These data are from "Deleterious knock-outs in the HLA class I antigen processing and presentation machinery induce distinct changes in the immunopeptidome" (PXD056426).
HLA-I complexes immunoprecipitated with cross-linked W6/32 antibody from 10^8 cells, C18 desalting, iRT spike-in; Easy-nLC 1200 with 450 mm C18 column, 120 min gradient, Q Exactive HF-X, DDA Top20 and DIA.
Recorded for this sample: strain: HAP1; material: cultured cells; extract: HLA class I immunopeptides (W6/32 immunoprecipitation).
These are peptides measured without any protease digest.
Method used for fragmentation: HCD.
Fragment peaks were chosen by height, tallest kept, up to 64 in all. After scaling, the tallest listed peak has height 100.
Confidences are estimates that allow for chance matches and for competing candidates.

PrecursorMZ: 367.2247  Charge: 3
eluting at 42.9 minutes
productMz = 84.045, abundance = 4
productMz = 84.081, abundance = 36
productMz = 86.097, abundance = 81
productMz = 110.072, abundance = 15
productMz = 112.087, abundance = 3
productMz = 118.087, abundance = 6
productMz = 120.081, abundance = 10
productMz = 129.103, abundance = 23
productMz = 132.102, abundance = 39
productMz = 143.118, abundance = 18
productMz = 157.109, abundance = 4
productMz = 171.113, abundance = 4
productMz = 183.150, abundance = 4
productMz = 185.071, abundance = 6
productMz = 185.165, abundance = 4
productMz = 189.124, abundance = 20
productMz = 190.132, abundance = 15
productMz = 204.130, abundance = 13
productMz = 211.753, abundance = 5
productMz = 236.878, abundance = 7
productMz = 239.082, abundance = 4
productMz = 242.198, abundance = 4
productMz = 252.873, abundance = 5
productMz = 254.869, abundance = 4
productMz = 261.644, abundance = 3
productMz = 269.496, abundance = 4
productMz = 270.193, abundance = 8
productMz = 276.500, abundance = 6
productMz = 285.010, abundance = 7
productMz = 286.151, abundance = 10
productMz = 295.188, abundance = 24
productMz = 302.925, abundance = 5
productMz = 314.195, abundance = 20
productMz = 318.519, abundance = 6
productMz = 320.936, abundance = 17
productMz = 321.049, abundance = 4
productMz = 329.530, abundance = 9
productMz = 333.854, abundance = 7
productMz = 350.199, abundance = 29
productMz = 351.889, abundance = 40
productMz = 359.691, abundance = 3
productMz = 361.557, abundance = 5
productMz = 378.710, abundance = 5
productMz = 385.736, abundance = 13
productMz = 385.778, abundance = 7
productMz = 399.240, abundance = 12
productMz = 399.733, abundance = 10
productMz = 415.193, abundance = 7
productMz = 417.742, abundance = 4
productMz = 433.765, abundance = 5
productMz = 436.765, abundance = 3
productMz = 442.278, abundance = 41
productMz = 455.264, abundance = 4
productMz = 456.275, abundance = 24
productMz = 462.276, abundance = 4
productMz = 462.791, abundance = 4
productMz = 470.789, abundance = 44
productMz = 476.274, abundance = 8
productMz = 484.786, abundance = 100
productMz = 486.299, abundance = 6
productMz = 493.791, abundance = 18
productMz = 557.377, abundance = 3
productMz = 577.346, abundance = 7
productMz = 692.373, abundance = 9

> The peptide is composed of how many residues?
Its length is 9 residues.

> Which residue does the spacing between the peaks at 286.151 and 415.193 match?
Here the gap is 129.042, a match for glutamate (E) with its residue mass of 129.043.

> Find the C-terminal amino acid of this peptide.
That is leucine or isoleucine (L/I).

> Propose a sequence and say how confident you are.
- REEKRVLGL, confident

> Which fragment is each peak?
- b8 2+, 484.786
- imm. L/I, 86.097
- y1, 132.102
- imm. K-NH3, 84.081
- b5 2+, 350.199
- b7 2+, 456.275
- y2, 189.124
- b6 2+, 399.733
- b2, 286.151
- b8-NH3 2+, 476.274
- b3, 415.193
- imm. E-H2O, 84.045
- y2-H2O, 171.113
- imm. R-NH3, 112.087
- y5, 557.377